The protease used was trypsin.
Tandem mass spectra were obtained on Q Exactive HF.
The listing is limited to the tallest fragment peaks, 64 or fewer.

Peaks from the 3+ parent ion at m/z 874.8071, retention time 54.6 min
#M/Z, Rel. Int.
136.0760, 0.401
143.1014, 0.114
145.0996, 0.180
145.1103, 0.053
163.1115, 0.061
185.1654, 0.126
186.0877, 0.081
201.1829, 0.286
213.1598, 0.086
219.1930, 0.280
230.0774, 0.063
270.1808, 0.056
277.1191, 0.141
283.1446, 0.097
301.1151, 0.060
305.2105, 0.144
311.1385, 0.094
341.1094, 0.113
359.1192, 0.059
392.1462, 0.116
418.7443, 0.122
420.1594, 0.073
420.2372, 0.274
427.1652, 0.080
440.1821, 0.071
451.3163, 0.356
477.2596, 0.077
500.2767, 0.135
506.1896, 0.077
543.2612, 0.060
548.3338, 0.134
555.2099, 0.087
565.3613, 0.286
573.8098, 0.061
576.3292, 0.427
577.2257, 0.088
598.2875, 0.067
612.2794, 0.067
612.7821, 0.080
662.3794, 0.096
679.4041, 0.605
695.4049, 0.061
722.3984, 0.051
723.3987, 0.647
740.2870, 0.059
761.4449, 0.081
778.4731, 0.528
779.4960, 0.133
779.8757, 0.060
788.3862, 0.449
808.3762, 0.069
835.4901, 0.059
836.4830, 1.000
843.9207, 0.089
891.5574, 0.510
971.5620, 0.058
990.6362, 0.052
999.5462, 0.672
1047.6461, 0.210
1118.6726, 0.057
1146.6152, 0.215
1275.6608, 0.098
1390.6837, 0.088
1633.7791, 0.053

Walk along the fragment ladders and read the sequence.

The neutral mass calculated from the precursor m/z 874.8071 and charge 3+ is 2621.399 Da.

y ions: C-terminus first, starting mass water plus a proton (19.018):
y1 451.3163: +432.2985 = K(+304.21)
y2 565.3613: +114.0450 = N
y3 679.4041: +114.0428 = N
y4 778.4731: +99.0690 = V
y5 891.5574: +113.0843 = L/I
y(n) 1047.6461: +156.0887 = perhaps R, or G + V (order unknown)
Spacing between the final y ion and MH+: 1574.76 = a stretch of undetermined residues

b-ion ladder, read starting at the N-terminus, from a single proton (1.007):
b1 420.2372: +419.2299 = D with the terminal +304.21
b2 477.2596: +57.0224 = G
b3 576.3292: +99.0696 = V
b4 723.3987: +147.0695 = F
b5 836.4830: +113.0843 = L/I
b6 999.5462: +163.0632 = Y
b7 1146.6152: +147.0690 = F
b8 1275.6608: +129.0456 = E
b9 1390.6837: +115.0229 = D

The complement of y 1047.6461 lies 185.08 from b 1390.6837: perhaps A + N, or G + Q (order unknown)

Together the steps give [iTRAQ8plex]-DGVFLYFED[gap 185.08][gap 156.0887]LVNNK[iTRAQ8plex], with each open stretch written as its mass. Mass does not tell L from I, so L stands for either.

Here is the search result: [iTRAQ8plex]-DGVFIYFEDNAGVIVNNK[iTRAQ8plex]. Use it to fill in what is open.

185.08 Da is NA, whose residues add up to 185.080.
156.0887 Da is GV, whose residues add up to 156.090.
Its calculated mass is 2621.395 Da, and the precursor gives 2621.399.

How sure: 99%
Fragment ions:
* 136.0760 = imm(Y)
* 185.1654 = internal-VI-CO
* 186.0877 = internal-NA
* 213.1598 = internal-VI
* 230.0774 = internal-DN
* 270.1808 = internal-GVI
* 277.1191 = internal-FE
* 283.1446 = internal-YF-CO
* 301.1151 = internal-DNA
* 305.2105 = tag ion
* 311.1385 = internal-YF
* 341.1094 = internal-EDN-H2O
* 359.1192 = internal-EDN
* 392.1462 = internal-FED
* 420.2372 = b1
* 440.1821 = internal-YFE
* 451.3163 = y1
* 477.2596 = b2
* 506.1896 = internal-FEDN
* 548.3338 = a3
* 555.2099 = internal-YFED
* 565.3613 = y2
* 576.3292 = b3
* 662.3794 = y3-NH3
* 679.4041 = y3
* 695.4049 = a4
* 723.3987 = b4
* 761.4449 = y4-NH3
* 778.4731 = y4
* 836.4830 = b5
* 891.5574 = y5
* 999.5462 = b6
* 1047.6461 = y7
* 1146.6152 = b7
* 1275.6608 = b8
* 1390.6837 = b9